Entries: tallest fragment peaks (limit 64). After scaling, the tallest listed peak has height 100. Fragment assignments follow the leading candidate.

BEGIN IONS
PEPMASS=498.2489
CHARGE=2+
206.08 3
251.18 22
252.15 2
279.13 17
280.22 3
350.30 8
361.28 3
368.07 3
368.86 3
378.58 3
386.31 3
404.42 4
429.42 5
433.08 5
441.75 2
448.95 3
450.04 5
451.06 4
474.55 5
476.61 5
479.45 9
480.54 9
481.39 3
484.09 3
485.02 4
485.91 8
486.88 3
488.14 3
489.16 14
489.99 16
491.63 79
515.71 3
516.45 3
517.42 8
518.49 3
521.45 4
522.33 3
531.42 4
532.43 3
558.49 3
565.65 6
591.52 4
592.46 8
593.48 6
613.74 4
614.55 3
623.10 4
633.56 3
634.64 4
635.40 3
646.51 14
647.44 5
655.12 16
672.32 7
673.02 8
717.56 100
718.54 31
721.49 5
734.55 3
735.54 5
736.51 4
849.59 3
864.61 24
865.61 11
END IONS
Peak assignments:
ion	m/z
y3 +EQK	404.42
y4 +L	517.42
y5 +E	646.51
y6 +A	717.56
y7 +F	864.61
b2 +MF	279.13
b3 +A	350.30
b4 +E	479.45
b5 +L	592.46
b6 +E	721.49
b7 +Q	849.59
y3-H2O	386.31
a2	251.18
prec-H2O²⁺	489.16
y4 M+1	518.49
y5 M+1	647.44
y6 M+1	718.54
y7 M+1	865.61
Peptide: MFAELEQK [firm]
Mods: none; Monoisotopic mass: 994.4794 Da; Precursor mass error: +3.9 ppm; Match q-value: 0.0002; Source protein: Uncharacterized protein (SELMODRAFT_233415, D8S8T4); Neutral mass: 994.483 Da; Stretches of unproven order: none

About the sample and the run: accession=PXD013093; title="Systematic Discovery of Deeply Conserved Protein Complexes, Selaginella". Species: Selaginella moellendorffii. The sample: run type: fraction series; material: green tissue; extract: native protein extract, size exclusion chromatography; fraction: SEC fraction 05. The peptides come from proteins digested with trypsin. Spectrometer: Orbitrap Fusion Lumos. Fragment tolerance: 0.5 m/z.